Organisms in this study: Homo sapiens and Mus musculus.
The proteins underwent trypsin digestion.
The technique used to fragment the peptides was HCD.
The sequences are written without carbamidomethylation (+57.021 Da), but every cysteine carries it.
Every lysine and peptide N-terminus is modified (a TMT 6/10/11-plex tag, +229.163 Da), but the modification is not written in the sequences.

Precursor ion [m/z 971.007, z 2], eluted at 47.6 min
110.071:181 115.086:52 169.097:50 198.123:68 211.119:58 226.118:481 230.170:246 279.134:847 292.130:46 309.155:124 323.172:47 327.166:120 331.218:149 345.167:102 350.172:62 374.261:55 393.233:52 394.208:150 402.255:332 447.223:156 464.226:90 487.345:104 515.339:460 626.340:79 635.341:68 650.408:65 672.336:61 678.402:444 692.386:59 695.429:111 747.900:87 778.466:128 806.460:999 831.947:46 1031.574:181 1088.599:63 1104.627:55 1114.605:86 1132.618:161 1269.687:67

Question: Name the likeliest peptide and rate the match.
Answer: TAIYQPQTHPQPAPY 99%

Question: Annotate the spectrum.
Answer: 110.071 -> immonium H, 169.097 -> PA internal, 198.123 -> QP-CO internal, 226.118 -> QP internal, 230.170 -> cleaved tag, 279.134 -> y2, 292.130 -> YQ internal, 309.155 -> PQT-H2O internal, 323.172 -> PQP internal, 327.166 -> PQT internal, 331.218 -> b1, 350.172 -> y3, 374.261 -> a2, 394.208 -> PQPA internal, 402.255 -> b2, 447.223 -> y4, 464.226 -> PQTH internal, 487.345 -> a3, 515.339 -> b3, 626.340 -> b9-H2O²⁺, 635.341 -> b9²⁺, 650.408 -> a4, 672.336 -> y6, 678.402 -> b4, 747.900 -> b11²⁺, 778.466 -> a5, 806.460 -> b5, 831.947 -> b13²⁺, 1031.574 -> b7, 1104.627 -> a8, 1114.605 -> b8-H2O, 1132.618 -> b8, 1269.687 -> b9

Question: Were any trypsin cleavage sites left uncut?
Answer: Count: 0.

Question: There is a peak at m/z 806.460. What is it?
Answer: The peak at m/z 806.460 is b5: the first 5 residues (TAIYQ), charge 1+.